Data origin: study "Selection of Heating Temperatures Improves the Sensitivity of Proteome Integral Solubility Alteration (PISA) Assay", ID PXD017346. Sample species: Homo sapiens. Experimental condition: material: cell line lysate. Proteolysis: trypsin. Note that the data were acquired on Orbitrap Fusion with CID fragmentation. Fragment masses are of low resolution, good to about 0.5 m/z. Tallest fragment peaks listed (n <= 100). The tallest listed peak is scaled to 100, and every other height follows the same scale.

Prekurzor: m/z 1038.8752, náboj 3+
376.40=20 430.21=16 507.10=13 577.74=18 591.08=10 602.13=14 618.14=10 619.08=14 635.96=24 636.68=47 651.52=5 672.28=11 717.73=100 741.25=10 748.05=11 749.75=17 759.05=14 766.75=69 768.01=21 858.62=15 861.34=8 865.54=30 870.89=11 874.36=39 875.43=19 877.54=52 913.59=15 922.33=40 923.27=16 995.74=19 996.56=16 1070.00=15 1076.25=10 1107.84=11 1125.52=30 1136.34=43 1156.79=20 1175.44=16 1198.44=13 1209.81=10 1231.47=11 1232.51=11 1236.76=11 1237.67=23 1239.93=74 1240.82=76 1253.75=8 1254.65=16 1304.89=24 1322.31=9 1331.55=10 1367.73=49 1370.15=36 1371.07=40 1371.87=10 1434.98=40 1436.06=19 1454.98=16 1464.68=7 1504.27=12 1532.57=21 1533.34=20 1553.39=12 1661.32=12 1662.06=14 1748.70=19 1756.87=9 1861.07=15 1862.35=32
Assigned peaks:
  376.40 y1+
  507.10 y2+
  636.68 y3+
  877.54 y5+
  1125.52 y7+
  1254.65 y8+
  1367.73 y9+
  1454.98 y10+
  717.73 b11++
  766.75 b12++
  874.36 b14++
  1861.07 b15+
  995.74 b16++
  1239.93 b20++
  1304.89 b21++
  1370.15 b22++
  1237.67 y8-NH3+
  865.54 b14-H2O++
  922.33 b15-H2O++
  1231.47 b9+ or b20-H2O++
Leading candidate: (+229.16)-TENQISSLEAMVQSIEFTQIEMK(+229.16) (99%)
Formula: C129[13C]8H226N30[15N]2O45S2
Theoretical neutral mass: 3113.6030 Da
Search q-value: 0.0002
Taxon: Homo sapiens